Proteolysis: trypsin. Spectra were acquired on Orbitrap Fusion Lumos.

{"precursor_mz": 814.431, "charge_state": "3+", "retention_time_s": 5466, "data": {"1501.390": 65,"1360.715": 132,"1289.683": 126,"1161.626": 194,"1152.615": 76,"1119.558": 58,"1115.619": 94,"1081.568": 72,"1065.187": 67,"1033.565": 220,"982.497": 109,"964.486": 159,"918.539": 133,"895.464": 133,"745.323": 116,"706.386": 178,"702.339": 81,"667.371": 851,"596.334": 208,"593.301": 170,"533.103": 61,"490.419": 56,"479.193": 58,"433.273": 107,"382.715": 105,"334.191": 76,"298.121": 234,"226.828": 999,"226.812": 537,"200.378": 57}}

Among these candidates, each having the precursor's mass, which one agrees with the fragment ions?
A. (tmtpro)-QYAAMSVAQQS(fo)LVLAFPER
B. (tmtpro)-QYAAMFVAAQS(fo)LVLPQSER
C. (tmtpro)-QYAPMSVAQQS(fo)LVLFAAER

The answer is C.

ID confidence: strong, 90%
Interpreted peaks: {"b3": 667.371, "y9": 1033.565, "b2": 596.334, "y10": 1161.626, "y6": 706.386, "y5": 593.301, "b6-18": 964.486, "b5": 895.464, "y8": 918.539, "y12": 1360.715, "y11": 1289.683, "b6": 982.497, "b1": 433.273, "b7": 1081.568}